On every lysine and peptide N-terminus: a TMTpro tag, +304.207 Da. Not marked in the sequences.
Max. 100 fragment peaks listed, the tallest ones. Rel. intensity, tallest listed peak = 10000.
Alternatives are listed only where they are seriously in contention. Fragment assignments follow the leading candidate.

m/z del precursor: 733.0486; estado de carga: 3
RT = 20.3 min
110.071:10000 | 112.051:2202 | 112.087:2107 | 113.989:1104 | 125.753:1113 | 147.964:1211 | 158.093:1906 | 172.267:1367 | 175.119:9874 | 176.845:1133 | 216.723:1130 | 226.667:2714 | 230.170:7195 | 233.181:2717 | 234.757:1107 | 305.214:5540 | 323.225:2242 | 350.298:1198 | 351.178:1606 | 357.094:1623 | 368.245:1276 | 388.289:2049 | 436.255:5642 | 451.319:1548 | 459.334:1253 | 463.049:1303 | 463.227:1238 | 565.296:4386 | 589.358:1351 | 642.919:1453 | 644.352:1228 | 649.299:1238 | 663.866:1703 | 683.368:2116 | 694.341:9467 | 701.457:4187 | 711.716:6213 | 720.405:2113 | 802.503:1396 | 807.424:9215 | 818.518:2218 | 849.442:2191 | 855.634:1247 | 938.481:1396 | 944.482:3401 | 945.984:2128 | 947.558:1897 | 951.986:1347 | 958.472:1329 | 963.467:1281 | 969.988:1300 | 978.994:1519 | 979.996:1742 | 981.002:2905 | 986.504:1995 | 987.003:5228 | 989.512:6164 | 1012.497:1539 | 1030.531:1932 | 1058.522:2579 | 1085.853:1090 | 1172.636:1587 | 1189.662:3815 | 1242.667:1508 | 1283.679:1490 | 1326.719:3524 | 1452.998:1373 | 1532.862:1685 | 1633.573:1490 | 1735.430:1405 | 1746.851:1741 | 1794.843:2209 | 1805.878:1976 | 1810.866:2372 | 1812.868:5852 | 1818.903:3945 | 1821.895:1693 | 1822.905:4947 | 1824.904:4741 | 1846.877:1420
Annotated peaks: 110.07: imm H, 175.12: y1, 694.34: b3, 807.42: b4, 711.72: parent-CH4SO 3+, 436.26: b1, 305.21: tag ion, 565.30: b2, 1189.66: y7-CH4SO, 1326.72: y8-CH4SO, 944.48: b5, 1058.52: b6, 818.52: y4-CH4SO, 112.09: imm R-NH3, 1030.53: a6, 158.09: y1-NH3, 947.56: y5-CH4SO, 368.25: y3 2+
Peptide call: MEELHNQEM[Oxidation]QKR
Probability correct: 99%
Runners-up: -
Mods: oxidation on M9
Molecular formula: C79[13C]14H155N23[15N]4O29S2
Calculated monoisotopic mass: 2196.1277 Da
Mass error: -1.7 ppm
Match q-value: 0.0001
Source protein: Splicing factor, proline- and glutamine-rich (SFPQ, P23246)
Residues whose order the peaks leave open: Q7-M9, Q10-K11

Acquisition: Derived from Homo sapiens. enzyme=trypsin. The mass spectrometer used was Orbitrap Exploris 480, with HCD as the fragmentation method.